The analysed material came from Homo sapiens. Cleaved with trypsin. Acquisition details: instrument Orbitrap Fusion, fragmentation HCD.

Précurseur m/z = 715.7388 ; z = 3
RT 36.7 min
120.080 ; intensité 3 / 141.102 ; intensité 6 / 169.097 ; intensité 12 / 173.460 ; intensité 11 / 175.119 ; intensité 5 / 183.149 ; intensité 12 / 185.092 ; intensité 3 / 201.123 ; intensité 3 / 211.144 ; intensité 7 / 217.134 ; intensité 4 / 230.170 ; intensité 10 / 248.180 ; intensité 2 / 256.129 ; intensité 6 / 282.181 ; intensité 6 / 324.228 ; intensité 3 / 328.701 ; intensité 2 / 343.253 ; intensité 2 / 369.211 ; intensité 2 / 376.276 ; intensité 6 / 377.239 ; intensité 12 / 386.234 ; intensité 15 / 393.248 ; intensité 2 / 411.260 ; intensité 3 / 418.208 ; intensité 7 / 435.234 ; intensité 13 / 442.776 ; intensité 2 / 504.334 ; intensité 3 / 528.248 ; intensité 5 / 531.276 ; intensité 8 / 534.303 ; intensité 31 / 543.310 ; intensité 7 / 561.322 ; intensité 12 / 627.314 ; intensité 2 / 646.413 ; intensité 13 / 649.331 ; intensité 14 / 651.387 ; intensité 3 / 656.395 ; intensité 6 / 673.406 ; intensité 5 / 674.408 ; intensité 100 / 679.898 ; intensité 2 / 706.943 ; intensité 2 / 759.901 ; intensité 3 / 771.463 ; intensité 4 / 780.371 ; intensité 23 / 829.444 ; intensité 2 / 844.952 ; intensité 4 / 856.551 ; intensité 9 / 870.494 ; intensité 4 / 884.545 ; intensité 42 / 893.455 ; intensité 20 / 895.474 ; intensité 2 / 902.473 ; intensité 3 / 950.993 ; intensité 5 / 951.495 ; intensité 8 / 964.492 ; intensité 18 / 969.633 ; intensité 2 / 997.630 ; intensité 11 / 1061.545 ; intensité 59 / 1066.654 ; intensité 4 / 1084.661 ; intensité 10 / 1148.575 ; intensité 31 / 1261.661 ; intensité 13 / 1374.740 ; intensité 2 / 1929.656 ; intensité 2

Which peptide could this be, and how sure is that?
{"[TMT6plex]-FPSLPILSPALMDVPYR": "99%"}

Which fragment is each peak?
674.408 b4, 1061.545 y9, 884.545 b6, 534.303 y4, 1148.575 y10, 780.371 y6, 893.455 y7, 964.492 y8, 649.331 y5, 646.413 a4, 1261.661 y11, 435.234 y3, 377.239 b1, 183.149 int. LP-CO, 561.322 b3, 169.097 int. PA, 997.630 b7, 1084.661 b8, 230.170 tag ion, 856.551 a6, 531.276 y9++, 418.208 y3-NH3, 211.144 int. LP, 543.310 b3-H2O, 141.102 int. PA-CO, 256.129 int. SPA, 282.181 int. PAL, 656.395 b4-H2O, 175.119 y1, 528.248 int. PALMD, 771.463 b5, 1066.654 b8-H2O, 411.260 int. SLPI, 185.092 int. PS, 120.080 imm F, 324.228 int. LPI, 201.123 int. SL, 369.211 int. LSPA, 1374.740 y12, 969.633 a7, 627.314 int. PALMDV

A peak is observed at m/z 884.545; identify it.
The peak at m/z 884.545 is assigned to b6, which represents the first 6 residues (FPSLPI), charge 1+.

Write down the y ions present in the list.
y1, y3, y4, y5, y6, y7, y8, y9, y10, y11 and y12.

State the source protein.
Glycogen debranching enzyme (AGL, P35573), residues 1053 to 1069.

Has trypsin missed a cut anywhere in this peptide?
No missed cleavages.